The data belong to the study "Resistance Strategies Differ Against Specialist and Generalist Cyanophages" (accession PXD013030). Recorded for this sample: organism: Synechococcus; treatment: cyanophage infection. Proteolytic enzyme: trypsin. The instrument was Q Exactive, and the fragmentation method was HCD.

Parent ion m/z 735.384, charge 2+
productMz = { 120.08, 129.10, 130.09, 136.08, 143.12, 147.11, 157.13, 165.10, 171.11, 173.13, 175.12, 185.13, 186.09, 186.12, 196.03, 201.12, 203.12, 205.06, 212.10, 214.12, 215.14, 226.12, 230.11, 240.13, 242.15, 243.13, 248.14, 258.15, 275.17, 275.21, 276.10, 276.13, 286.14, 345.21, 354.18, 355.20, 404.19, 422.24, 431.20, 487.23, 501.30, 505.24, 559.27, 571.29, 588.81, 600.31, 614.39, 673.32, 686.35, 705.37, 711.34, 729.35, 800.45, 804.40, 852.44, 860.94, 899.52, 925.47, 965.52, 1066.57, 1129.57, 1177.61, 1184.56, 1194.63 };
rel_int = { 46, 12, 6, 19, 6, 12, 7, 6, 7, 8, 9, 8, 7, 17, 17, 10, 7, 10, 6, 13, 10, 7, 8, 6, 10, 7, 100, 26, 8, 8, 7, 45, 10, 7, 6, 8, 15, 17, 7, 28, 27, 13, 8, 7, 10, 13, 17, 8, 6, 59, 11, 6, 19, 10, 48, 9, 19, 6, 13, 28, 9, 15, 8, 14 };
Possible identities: {"[Carbamidomethyl]-AFQTIFPWFQK": "70%"}
Measured neutral mass: 1468.753 Da
Peaks accounted for: 248.14 -> a2; 705.37 -> y5; 852.44 -> y6; 120.08 -> immonium F; 276.13 -> b2; 487.23 -> b4-H2O; 1066.57 -> y8; 258.15 -> y2-NH3; 422.24 -> y3; 404.19 -> b3; 1194.63 -> y9; 505.24 -> b4; 965.52 -> y7; 600.31 -> b5-H2O; 129.10 -> y1-H2O; 147.11 -> y1; 588.81 -> y9-H2O++; 215.14 -> TI internal; 559.27 -> PWFQ internal; 230.11 -> QT internal; 275.17 -> y2; 431.20 -> FPW internal; 212.10 -> QT-H2O internal; 130.09 -> y1-NH3